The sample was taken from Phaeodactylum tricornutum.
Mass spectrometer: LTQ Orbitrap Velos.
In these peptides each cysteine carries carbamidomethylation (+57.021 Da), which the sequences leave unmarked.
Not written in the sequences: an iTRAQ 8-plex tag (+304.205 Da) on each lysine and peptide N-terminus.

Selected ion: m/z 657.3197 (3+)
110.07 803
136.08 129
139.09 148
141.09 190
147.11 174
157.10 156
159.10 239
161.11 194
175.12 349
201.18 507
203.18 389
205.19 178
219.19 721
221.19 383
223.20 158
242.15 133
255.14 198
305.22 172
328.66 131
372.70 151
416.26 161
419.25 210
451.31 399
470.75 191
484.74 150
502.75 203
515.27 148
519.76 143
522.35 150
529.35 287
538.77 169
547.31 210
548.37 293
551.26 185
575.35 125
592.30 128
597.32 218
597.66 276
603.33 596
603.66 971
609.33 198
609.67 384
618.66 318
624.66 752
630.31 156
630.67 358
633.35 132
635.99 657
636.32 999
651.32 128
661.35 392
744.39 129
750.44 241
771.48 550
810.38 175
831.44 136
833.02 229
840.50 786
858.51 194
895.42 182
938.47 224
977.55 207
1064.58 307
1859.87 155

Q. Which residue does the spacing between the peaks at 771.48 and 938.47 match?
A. Delta = 166.99; match: serine (S) with phosphorylation (residue mass 167.00).

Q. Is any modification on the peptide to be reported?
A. Yes, the peptide carries oxidation on M4 and phosphorylation on S7.

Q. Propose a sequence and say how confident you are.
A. NQNM(ox)SHS(ph)LELQLR (0.95)

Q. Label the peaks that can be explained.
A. [(636.32, "prec-CH4SO+++ isotope"), (110.07, "imm(H)"), (840.50, "y7-H3PO4"), (624.66, "prec-H3PO4+++"), (635.99, "prec-CH4SO+++"), (771.48, "y6"), (661.35, "b3"), (175.12, "y1"), (1064.58, "y9-H3PO4"), (529.35, "y4"), (938.47, "y7"), (419.25, "b1"), (547.31, "b2"), (977.55, "y8-H3PO4"), (551.26, "b7-H3PO4++"), (895.42, "b5"), (305.22, "whole tag"), (416.26, "y3"), (831.44, "b5-CH4SO"), (633.35, "a3"), (744.39, "b4-CH4SO"), (651.32, "prec-H2O+++")]

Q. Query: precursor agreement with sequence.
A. We calculate m/z 657.3205, so the error is -1.1 ppm.

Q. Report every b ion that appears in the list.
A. b1, b2, b3 and b5.

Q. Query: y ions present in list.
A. y1, y3, y4, y6 and y7.